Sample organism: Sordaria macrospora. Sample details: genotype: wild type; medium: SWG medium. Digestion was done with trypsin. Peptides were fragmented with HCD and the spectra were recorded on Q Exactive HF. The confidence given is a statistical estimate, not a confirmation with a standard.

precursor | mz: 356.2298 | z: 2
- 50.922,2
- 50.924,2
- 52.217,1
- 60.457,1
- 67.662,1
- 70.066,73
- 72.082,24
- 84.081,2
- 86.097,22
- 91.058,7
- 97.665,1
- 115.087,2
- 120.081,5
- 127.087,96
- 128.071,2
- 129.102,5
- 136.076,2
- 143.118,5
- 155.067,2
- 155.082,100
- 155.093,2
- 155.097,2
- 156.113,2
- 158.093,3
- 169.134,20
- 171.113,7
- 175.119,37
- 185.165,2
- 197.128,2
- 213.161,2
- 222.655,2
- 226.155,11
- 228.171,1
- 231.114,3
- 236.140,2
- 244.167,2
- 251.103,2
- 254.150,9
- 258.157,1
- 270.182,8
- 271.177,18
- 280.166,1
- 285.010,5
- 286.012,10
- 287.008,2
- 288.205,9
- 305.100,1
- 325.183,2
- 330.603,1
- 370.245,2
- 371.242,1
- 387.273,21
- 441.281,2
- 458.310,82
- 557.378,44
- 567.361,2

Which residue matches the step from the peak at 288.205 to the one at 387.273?
The two peaks differ by 99.068; this matches valine (V), residue mass 99.068.

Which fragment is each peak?
70.066 -> P immonium; 72.082 -> V immonium; 86.097 -> L/I immonium; 127.087 -> a2; 143.118 -> int VA-CO; 155.082 -> b2; 158.093 -> y1-NH3; 169.134 -> int PV-CO; 171.113 -> int VA; 175.119 -> y1; 185.165 -> int VI-CO; 197.128 -> int PV; 213.161 -> int VI; 226.155 -> a3; 236.140 -> b3-H2O; 254.150 -> b3; 270.182 -> int VAV; 271.177 -> y2-NH3; 288.205 -> y2; 370.245 -> y3-NH3; 387.273 -> y3; 441.281 -> y4-NH3; 458.310 -> y4; 557.378 -> y5

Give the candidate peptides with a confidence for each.
GPVAVIR
P(correct): 99%

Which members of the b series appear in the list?
b2 and b3.